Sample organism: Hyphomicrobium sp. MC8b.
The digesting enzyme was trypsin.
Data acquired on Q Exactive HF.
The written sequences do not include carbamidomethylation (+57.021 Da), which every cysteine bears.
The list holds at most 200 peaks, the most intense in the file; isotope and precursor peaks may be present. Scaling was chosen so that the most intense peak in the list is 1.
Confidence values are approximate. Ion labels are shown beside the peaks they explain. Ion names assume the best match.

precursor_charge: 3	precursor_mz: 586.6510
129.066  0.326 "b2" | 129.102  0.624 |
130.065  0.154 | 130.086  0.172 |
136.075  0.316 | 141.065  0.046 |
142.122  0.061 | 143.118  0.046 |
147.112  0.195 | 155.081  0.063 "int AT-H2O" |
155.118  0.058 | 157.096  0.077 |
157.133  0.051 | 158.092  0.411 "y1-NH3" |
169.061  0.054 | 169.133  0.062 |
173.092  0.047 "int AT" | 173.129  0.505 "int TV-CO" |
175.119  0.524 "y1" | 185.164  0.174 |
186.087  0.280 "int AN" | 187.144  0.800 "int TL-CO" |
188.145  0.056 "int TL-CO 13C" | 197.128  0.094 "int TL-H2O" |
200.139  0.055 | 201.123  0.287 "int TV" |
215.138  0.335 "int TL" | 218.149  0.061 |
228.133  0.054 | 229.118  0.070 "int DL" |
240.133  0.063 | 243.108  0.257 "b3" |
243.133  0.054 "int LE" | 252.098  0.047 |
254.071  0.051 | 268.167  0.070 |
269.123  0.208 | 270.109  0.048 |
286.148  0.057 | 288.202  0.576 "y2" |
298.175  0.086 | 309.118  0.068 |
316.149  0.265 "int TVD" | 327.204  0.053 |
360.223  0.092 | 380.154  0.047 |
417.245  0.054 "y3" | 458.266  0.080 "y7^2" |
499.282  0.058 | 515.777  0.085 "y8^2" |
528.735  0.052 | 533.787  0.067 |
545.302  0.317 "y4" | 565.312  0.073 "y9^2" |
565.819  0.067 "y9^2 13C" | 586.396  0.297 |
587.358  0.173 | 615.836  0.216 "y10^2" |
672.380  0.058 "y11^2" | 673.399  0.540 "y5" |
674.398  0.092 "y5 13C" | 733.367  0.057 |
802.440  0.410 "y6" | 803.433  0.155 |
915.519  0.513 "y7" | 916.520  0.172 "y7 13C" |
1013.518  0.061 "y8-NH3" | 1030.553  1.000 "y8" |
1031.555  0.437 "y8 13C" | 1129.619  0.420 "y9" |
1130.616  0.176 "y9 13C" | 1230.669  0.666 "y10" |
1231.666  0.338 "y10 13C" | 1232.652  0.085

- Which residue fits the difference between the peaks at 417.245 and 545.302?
  A residue mass of 128.059, that of glutamine (Q), matches the observed gap of 128.057.

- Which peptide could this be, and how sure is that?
  GANATLTVDLEKQEIR
Confidence: 0.99

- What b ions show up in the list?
  b2 and b3.

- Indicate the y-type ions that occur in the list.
  y1, y2, y3, y4, y5, y6, y7, y8, y9, y10 and y11.

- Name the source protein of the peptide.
  3-isopropylmalate dehydratase small subunit (leuD, N0BHR7, Hyphomicrobium denitrificans), residues 137 to 152.